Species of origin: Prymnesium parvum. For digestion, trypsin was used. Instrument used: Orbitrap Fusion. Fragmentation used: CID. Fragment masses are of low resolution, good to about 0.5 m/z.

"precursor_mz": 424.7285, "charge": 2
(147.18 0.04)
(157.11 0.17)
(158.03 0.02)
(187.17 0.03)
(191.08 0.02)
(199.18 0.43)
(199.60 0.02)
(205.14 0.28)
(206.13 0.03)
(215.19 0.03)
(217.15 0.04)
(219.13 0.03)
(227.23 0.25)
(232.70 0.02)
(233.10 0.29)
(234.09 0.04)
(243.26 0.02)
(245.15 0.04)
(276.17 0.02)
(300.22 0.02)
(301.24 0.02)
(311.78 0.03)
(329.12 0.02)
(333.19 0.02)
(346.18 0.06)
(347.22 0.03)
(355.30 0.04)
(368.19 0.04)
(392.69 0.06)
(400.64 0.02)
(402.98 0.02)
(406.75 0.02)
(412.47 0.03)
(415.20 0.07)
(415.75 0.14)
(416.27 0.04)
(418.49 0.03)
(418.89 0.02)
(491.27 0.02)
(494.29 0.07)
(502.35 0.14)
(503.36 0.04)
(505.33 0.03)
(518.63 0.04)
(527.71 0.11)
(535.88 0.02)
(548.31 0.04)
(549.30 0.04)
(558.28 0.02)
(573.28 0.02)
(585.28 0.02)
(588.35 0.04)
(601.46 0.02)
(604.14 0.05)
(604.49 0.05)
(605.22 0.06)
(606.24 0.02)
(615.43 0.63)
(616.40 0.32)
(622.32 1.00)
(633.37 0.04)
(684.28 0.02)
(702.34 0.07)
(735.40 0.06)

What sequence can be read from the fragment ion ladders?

Charge 2+ and m/z 424.7285 put the neutral mass of the precursor at 847.442 Da.

The y ladder begins at 19.018 (water plus a proton) and is read from the C-terminus:
y1 147.18: +128.16 = K/Q
y2 276.17: +128.99 = E
y3 347.22: +71.05 = A
y4 494.29: +147.07 = possibly F, or M(+15.99)
y5 622.32: +128.03 = K/Q
y6 735.40: +113.08 = L/I
Remainder from the last y ion to MH+: 113.05 = L/I

b-ion series, N-terminus onward, starting at 1.007 (a proton):
b2 227.23: +226.22 = possibly E + P, or L/I + L/I
b3 355.30: +128.07 = K/Q
b4 502.35: +147.05 = possibly F, or M(+15.99)
b5 573.28: +70.93 = A
b6 702.34: +129.06 = E
Delta mass, final b ion to full peptide (MH+ minus water): 128.10 = K/Q

Together the steps give LL(K/Q)[gap 147.05]AE(K/Q), with each open stretch written as its mass. Mass does not tell L from I, so L stands for either.

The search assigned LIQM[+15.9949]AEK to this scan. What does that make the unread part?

- M[+15.9949]: calculated 147.035, observed 147.05
Calculated mass 847.447 Da; observed 847.442 Da.

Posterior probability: 99%
Peaks accounted for:
147.18 y(1)+
199.18 a(2)+
227.23 b(2)+
276.17 y(2)+
347.22 y(3)+
355.30 b(3)+
415.75 precursor-H2O++
494.29 y(4)+
502.35 b(4)+
503.36 b(4)+ 13C
573.28 b(5)+
622.32 y(5)+
684.28 b(6)-H2O+
702.34 b(6)+
735.40 y(6)+